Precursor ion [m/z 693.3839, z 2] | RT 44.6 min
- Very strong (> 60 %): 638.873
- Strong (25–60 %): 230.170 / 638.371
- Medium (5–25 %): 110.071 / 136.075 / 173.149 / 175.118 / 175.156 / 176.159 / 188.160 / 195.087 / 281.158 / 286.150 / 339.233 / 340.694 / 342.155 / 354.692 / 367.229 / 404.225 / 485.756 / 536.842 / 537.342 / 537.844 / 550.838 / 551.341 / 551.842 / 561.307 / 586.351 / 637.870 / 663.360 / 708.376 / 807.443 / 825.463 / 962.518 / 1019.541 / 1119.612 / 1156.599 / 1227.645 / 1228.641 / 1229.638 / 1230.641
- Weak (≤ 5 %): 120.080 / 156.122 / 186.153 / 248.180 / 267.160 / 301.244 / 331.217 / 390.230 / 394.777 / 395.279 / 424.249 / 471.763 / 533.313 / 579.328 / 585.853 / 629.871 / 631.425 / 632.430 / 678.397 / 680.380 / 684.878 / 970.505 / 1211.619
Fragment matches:
- y1, 175.118
- y4, 579.328
- y5, 678.397
- y6, 825.463
- y7, 962.518
- y8, 1019.541
- b1, 367.229
- b2, 424.249
- b3, 561.307
- b4, 708.376
- b4²⁺, 354.692
- b5, 807.443
- b5²⁺, 404.225
- b6, 970.505
- b6²⁺, 485.756
- y2-NH3, 286.150
- a1, 339.233
- a3, 533.313
- a4, 680.380
- p-NH3²⁺, 684.878
- internal GHF, 342.155
- immonium H, 110.071
- immonium F, 120.080
- immonium Y, 136.075
- tag ion, 230.170
Top hit: [+229.1629]-HGHFVYIQR
Estimated probability: 99%
PTMs: a TMT 6/10/11-plex tag on the N-terminus; Chemical formula: C62[13C]4H97N18[15N]O14; Monoisotopic mass: 1384.7567 Da; Precursor mass error: -2.5 ppm; Bond coverage: 7 of 8; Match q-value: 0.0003; Taxon: Bos taurus; Order taken from the database: I7-Q8

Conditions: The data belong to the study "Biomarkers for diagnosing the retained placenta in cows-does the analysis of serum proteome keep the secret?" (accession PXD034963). Sample from Bos taurus. The study asked whether the serum proteome of dairy cows reveals biomarkers of retained placenta. Serum collected 12-24 h after calving from 9 cows with retained placenta and 6 with physiologic puerperium was compared by TMT-labelled LC-MS/MS, with each run holding five samples plus a pooled internal standard. Recorded for this sample: material: serum; time: 12-24 h after calving; mixed groups: retained placenta and physiologic puerperium samples plus pooled internal standard. The sample was digested using trypsin. Spectrometer: Q Exactive.